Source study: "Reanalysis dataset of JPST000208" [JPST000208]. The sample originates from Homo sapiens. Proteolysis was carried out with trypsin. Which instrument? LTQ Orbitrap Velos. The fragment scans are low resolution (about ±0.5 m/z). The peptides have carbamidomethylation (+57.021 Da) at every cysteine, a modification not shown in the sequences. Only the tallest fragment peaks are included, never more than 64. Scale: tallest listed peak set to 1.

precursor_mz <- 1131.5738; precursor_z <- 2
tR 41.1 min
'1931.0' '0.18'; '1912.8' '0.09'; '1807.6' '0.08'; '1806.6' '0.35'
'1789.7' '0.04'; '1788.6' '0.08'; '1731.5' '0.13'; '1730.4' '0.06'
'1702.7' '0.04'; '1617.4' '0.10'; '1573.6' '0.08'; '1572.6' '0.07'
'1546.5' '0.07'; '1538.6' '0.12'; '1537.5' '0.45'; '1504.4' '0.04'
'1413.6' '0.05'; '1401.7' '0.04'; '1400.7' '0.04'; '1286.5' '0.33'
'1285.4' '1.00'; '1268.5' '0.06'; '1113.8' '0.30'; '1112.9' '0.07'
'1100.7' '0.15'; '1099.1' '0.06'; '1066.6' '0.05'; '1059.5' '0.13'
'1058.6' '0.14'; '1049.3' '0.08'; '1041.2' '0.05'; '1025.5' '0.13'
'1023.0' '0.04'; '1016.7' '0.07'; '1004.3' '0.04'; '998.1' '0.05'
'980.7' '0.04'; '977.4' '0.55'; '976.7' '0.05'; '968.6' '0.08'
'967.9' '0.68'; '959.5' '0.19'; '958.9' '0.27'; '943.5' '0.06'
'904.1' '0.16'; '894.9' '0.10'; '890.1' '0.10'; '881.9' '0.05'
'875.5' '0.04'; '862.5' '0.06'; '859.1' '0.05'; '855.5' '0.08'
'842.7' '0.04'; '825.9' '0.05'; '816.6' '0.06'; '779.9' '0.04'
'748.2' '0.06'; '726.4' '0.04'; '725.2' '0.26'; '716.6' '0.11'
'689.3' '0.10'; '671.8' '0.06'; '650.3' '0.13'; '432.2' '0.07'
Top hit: IVDKPGDHDPETLEAIAENAK
Match probability: 99%
Error: +6.8 ppm; Matched intensity: 63%; Precursor neutral mass: 2261.133 Da; Residues whose order the peaks leave open: I1-V2, G6-D7, P10-E14, I16-E18, N19-A20
Interpreted peaks: 725.2 b7, 726.4 b7 isotope, 855.5 y16++, 862.5 b8, 894.9 y17-H2O++, 904.1 y17++, 958.9 y18-H2O++, 967.9 y18++, 977.4 b9, 1025.5 y19++, 1058.6 b20++, 1268.5 y12-NH3, 1285.4 y12, 1286.5 y12 isotope, 1537.5 y14, 1538.6 y14 isotope, 1546.5 b14, 1617.4 b15, 1702.7 a16, 1806.6 y17, 1807.6 y17 isotope, 1912.8 b18-H2O, 1931.0 b18